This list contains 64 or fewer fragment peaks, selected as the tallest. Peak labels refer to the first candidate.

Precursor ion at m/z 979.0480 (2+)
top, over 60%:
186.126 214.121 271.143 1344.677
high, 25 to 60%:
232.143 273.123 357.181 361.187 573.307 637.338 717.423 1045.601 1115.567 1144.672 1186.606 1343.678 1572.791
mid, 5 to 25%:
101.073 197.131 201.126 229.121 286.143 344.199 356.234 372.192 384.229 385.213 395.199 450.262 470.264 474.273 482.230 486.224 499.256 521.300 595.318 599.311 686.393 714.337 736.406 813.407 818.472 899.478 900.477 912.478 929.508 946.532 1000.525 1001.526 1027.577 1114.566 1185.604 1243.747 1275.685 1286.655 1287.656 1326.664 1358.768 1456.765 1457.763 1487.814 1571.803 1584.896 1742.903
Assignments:
450.262 y4
521.300 y5
717.423 y7
818.472 y8
946.532 y9
1045.601 y10
1144.672 y11
1243.747 y12
1358.768 y13
1487.814 y14
229.121 b2
357.181 b3
470.264 b4
599.311 b5
714.337 b6
813.407 b7
912.478 b8
929.508 y9-NH3
201.126 a2
486.224 QLED internal
101.073 immonium Q
First choice: DLQLEDVVVQTPVATTTK
Confidence: high
Formula: C85H145N21O31; Calculated monoisotopic mass: 1956.0415 Da; Precursor error: +20.4 ppm; Matched intensity: 25%; Backbone bonds with an ion: 12 of 17; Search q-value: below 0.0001; Order not fixed by the main ion series: D1-L2, P12-V13, T15-K18

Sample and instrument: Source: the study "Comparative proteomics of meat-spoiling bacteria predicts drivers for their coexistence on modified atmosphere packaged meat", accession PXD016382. Conditions of this sample: material: bacterial cells; medium: meat simulation medium; time: exponential growth phase. Cleavage enzyme: trypsin. Measured on Q Exactive HF-X (HCD).